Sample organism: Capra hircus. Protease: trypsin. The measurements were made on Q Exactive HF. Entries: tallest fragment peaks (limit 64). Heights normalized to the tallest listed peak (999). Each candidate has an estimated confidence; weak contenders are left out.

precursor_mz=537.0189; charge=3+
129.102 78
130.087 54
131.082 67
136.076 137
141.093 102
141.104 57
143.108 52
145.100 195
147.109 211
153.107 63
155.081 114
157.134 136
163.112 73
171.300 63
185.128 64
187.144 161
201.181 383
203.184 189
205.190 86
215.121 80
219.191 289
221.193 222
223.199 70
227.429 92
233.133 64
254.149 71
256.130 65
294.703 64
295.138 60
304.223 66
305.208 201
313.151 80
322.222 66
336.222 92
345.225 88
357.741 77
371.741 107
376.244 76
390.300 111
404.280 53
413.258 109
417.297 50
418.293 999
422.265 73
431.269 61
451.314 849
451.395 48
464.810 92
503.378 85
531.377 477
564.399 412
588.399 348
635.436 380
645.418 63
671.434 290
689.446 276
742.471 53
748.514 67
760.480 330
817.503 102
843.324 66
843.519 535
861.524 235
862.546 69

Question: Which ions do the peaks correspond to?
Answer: 451.314 y1 +K(itraq8), 564.399 y2 +L, 635.436 y3 +A, 748.514 y4 +I, 418.293 b1 +(itraq8)-L, 531.377 b2 +I, 588.399 b3 +G, 689.446 b4 +T, 760.480 b5 +A, 861.524 b6 +T, 671.434 b4-H2O, 742.471 b5-H2O, 843.519 b6-H2O, 390.300 a1, 503.378 a2, 157.134 int IA-CO, 185.128 int IA, 305.208 cleaved tag

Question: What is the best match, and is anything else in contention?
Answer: (itraq8)-LIGTATIALK(itraq8) 0.99

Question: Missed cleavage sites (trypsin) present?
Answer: None.

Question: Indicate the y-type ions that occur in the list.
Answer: y1, y2, y3 and y4.